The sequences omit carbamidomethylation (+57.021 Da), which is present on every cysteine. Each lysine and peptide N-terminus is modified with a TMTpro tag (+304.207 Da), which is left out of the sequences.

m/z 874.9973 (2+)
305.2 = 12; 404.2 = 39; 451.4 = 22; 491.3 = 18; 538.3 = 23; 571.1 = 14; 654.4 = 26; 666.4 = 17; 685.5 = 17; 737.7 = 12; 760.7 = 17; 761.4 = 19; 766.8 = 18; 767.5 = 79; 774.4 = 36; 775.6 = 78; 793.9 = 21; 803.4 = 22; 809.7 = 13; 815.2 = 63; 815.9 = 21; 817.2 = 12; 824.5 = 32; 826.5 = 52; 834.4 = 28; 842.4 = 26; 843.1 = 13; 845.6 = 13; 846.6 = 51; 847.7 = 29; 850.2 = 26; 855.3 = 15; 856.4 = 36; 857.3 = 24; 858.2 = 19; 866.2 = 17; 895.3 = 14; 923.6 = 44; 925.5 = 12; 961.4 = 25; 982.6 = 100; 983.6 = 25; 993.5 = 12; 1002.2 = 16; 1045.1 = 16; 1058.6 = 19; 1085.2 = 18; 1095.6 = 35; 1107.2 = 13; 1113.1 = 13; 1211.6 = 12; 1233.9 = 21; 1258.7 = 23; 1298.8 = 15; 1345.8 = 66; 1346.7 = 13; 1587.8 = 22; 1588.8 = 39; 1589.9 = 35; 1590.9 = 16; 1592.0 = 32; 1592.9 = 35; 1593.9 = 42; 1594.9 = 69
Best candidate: VSYIGVCQSK
ID confidence: very high, 99%
Next best: nothing close
Modified residues: only the fixed ones
Molecular formula: C65[13C]14H131N15[15N]4O22S
Monoisotopic mass: 1747.9788 Da
Explained intensity: 38%
Backbone bonds with an ion: 9 of 9
Protein match: OCIA domain-containing protein 2 (OCIAD2, Q56VL3)
Organism: Homo sapiens
Precursor neutral mass: 1747.980 Da
Stretches of unproven order: none
Interpreted peaks: 404.2 b1 | 451.4 y1 | 491.3 b2 | 538.3 y2 | 654.4 b3 | 666.4 y3 | 767.5 b4 | 824.5 b5 | 826.5 y4 | 866.2 precursor-H2O++ | 923.6 b6 | 925.5 y5 | 982.6 y6 | 983.6 y6 13C | 1095.6 y7 | 1211.6 b8 | 1258.7 y8 | 1298.8 b9 | 1345.8 y9 | 1346.7 y9 13C

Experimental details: The biological material was derived from Homo sapiens. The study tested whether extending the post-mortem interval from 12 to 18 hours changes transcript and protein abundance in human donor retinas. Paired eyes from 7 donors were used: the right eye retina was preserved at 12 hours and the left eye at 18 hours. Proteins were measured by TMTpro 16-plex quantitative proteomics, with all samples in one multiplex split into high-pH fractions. Sample details: material: retina (macular punch inferior to fovea); mixed in multiplex: post-mortem interval 12 h and 18 h, 7 donors; fraction: high pH fraction 28% acetonitrile. enzyme=trypsin. The measurements used Orbitrap Eclipse as the mass spectrometer and CID for fragmentation. Fragments were measured at unit resolution, so match them within 0.5 m/z.